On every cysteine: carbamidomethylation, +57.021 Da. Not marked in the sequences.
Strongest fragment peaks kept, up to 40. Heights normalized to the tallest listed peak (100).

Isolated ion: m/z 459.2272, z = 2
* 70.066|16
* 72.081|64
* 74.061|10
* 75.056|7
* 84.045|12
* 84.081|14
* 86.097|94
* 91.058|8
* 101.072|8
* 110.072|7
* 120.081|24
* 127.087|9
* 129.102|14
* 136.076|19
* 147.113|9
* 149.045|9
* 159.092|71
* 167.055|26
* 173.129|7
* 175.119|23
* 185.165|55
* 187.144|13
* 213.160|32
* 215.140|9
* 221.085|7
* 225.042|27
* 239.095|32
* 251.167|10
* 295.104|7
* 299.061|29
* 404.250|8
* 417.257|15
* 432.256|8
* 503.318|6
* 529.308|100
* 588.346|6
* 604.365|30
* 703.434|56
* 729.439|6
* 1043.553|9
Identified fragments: y1 at 175.119, y4 at 432.256, y5 at 529.308, immonium P at 70.066, immonium V at 72.081, immonium T at 74.061, immonium W at 159.092
Plausible peptides:
1) SDWPGVTR (90%)
Modified residues: none; Calculated mass: 916.4403 Da; Mass error: -0.5 ppm; Explained intensity: 32%; Measured neutral mass: 916.440 Da

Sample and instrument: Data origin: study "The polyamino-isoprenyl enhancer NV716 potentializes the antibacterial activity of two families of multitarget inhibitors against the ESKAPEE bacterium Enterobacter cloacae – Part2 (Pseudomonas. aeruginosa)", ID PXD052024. Sample: Pseudomonas aeruginosa BWHPSA046. Conditions of this sample: strain: PAO1; material: total cell lysate; extract: streptavidin enrichment of desthiobiotin-clicked proteins. The sample was digested using trypsin. Source instrument: Q Exactive Plus. The peak lists were processed by MaxQuant, which moves fragments of known charge to their 1+ m/z.